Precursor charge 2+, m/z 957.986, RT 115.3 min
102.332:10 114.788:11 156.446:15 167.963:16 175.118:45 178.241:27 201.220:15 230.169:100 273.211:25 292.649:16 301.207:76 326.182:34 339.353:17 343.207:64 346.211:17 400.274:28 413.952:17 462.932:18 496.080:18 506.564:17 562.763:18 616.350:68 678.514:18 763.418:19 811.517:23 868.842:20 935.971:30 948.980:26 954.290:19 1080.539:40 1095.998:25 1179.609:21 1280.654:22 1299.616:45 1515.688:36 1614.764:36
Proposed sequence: [TMT6plex]-AVTDFTSEVTYEPAR
Confidence in the match: 0.99
Also possible: -
PTMs: a TMT 6/10/11-plex tag on the N-terminus | Chemical formula: C82[13C]4H132N19[15N]O29 | Calculated mass: 1913.9574 Da | Share of listed intensity explained: 65% | Bond coverage: 9 of 14 | Protein's organism: Felis catus | Residues whose order the peaks leave open: T3-D4, T6-E8, Y11-E12, P13-A14
Fragment ions:
m/z 175.118: y1
m/z 230.169: intact tag
m/z 273.211: a1
m/z 301.207: b1
m/z 326.182: y3-NH3
m/z 343.207: y3
m/z 400.274: b2
m/z 616.350: b4
m/z 763.418: b5
m/z 948.980: parent-H2O(2+)
m/z 1080.539: b8
m/z 1179.609: b9
m/z 1280.654: b10
m/z 1299.616: y11
m/z 1515.688: y13
m/z 1614.764: y14

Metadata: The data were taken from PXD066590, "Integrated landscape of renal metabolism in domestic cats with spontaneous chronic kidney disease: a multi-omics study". Taxon: Felis catus. The sample: material: kidney cortex. Proteolytic enzyme: trypsin. Data acquired on Orbitrap Fusion Lumos.